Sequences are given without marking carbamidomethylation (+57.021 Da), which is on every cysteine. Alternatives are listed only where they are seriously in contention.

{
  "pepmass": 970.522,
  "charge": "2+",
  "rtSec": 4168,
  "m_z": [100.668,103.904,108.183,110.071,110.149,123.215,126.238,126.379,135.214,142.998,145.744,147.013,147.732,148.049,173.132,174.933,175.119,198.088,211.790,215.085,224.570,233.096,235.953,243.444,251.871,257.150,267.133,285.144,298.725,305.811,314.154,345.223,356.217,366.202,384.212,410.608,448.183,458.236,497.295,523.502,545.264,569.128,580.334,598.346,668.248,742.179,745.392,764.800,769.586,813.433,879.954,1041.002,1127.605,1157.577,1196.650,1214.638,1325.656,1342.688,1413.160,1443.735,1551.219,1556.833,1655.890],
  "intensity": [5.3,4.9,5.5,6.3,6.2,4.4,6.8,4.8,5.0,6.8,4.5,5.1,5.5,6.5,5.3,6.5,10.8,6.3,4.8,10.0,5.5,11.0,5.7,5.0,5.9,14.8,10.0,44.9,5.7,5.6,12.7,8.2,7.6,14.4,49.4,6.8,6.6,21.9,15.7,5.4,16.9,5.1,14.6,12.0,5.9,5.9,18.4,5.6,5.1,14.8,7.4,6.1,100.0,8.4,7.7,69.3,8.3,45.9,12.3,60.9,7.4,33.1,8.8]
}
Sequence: [Acetyl]-EIVLTQSPATLSLSPGER
Conf.: confident
Not ruled out: none found
Chemical formula: C84H142N22O30; Explained intensity: 69%; Cleavages seen: 10 of 17
Assignments:
175.12  y1
257.15  a2
267.13  b2-H2O
285.14  b2
356.22  a3
366.20  b3-H2O
384.21  b3
458.24  y4
497.30  b4
545.26  y5
580.33  b5-H2O
598.35  b5
745.39  y7
813.43  b7
1127.61  y11
1214.64  y12
1325.66  y13-NH3
1342.69  y13
1443.74  y14
1556.83  y15
1655.89  y16

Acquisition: Species: Homo sapiens. Peptides were fragmented with HCD.